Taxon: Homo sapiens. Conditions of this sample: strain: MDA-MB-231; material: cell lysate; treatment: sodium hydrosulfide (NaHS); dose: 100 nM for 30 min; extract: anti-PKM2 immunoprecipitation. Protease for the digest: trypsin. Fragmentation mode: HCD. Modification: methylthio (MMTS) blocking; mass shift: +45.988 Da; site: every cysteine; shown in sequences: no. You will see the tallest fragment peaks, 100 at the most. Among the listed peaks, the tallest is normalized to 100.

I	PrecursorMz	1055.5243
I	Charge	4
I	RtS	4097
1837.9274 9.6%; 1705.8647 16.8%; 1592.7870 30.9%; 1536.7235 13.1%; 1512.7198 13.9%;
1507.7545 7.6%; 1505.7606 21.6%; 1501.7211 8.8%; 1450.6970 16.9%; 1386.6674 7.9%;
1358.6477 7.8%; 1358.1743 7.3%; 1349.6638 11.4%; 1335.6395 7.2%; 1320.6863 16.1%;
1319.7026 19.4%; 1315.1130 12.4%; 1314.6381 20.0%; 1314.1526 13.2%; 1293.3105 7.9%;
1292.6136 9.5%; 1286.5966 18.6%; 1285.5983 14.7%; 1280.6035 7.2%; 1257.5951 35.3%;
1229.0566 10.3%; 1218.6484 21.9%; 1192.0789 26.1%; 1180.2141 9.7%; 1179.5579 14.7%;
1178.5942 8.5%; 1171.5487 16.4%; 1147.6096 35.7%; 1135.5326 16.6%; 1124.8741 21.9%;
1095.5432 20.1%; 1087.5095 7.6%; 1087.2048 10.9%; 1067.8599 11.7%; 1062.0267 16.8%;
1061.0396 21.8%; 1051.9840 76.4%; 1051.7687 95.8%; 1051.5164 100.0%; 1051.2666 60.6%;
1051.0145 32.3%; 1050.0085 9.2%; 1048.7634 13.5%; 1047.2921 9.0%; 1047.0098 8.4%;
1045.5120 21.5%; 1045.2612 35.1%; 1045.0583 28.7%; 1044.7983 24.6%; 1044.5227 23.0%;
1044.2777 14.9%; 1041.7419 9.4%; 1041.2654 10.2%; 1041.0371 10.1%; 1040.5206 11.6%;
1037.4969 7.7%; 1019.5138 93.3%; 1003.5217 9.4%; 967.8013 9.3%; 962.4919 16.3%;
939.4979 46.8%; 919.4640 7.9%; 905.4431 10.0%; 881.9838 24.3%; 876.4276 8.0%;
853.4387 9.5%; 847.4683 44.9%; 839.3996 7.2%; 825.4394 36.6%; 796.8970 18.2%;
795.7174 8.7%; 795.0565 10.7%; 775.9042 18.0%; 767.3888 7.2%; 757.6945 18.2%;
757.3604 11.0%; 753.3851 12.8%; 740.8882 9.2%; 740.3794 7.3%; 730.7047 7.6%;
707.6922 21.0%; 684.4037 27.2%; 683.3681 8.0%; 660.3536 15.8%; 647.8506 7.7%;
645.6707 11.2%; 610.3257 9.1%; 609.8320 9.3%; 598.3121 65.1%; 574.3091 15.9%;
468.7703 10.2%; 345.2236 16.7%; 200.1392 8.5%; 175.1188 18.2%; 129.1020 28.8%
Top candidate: KPRPTRAEGSDVANAVLDGADCIMLSGETAKGDYPLEAVR
Posterior probability: 0.99
Other contenders: nothing close
Mods: only the fixed ones
Calculated monoisotopic mass: 4218.0508 Da
Bonds covered: 26 of 39
Organism: Homo sapiens
Observed mass: 4218.068 Da
Stretches of unproven order: K1-E8, G9-D11, G27-E28, P35-E37, A38-V39
Annotation: 175.1188 y1+ | 200.1392 internal-AK | 345.2236 y3+ | 468.7703 b8++ | 574.3091 y10++ | 598.3121 b11++ | 609.8320 y11++ | 645.6707 b19+++ | 647.8506 b12++ | 660.3536 y12++ | 683.3681 b13++ | 684.4037 y6+ | 707.6922 b21+++ | 740.3794 b14++ | 753.3851 y14++ | 757.3604 b22+++ | 757.6945 b22+++ isotope | 767.3888 b15-NH3++ | 775.9042 b15++ | 795.0565 b23+++ | 796.8970 y15++ | 825.4394 b16++ | 847.4683 y7+ | 853.4387 y16++ | 876.4276 b25+++ | 881.9838 b17++ | 905.4431 b26+++ | 939.4979 b18++ | 962.4919 y8+ | 1003.5217 b20++ | 1019.5138 y9+ | 1050.0085 y19++ | 1051.0145 p-H2O++++ | 1051.2666 p-NH3++++ | 1051.5164 p-NH3++++ isotope | 1051.7687 p-NH3++++ 2nd isotope | 1061.0396 b21++ | 1124.8741 b33+++ | 1135.5326 b22++ | 1147.6096 y10+ | 1171.5487 y22++ | 1178.5942 b11-NH3+ | 1192.0789 b23++ | 1218.6484 y11+ | 1229.0566 y23++ | 1257.5951 b24++ | 1285.5983 y24++ | 1314.1526 b25++ | 1319.7026 y12+ | 1450.6970 b28++ | 1505.7606 y14+ | 1512.7198 y29++ | 1536.7235 b30++ | 1592.7870 y15+ | 1705.8647 y16+